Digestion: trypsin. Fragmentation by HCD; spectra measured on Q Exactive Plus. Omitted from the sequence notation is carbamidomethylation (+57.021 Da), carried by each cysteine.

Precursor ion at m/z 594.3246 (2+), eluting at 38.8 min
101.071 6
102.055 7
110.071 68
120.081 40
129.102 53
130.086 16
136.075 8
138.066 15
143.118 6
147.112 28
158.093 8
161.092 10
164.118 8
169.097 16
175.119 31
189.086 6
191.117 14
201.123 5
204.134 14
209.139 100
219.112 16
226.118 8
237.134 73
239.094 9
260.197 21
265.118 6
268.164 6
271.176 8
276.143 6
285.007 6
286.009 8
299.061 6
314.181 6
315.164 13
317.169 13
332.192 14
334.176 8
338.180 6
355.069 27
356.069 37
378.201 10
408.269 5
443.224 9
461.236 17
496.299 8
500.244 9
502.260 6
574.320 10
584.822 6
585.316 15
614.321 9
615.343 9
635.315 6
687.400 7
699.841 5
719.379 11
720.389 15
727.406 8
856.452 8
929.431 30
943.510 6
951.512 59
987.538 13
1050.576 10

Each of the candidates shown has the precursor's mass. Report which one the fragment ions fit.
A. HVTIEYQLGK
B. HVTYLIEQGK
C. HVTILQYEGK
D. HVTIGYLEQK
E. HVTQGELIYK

Option: B; peptide: HVTYLIEQGK. Compare the matched b and y ions: 6 for A, 13 for B, 6 for C, 5 for D and 5 for E.

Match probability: 0.99
Fragment annotation: imm Q at 101.071 | imm E at 102.055 | imm H at 110.071 | y1-H2O+ at 129.102 | y1-NH3+ at 130.086 | imm Y at 136.075 | y1+ at 147.112 | int VT at 201.123 | y2+ at 204.134 | a2+ at 209.139 | b2+ at 237.134 | int TY at 265.118 | y3-H2O+ at 314.181 | y3-NH3+ at 315.164 | y3+ at 332.192 | b3+ at 338.180 | int TYL at 378.201 | y4-H2O+ at 443.224 | y4+ at 461.236 | y5+ at 574.320 | prec-H2O++ at 585.316 | b5+ at 614.321 | y6+ at 687.400 | b6+ at 727.406 | b7+ at 856.452 | y8+ at 951.512 | y9+ at 1050.576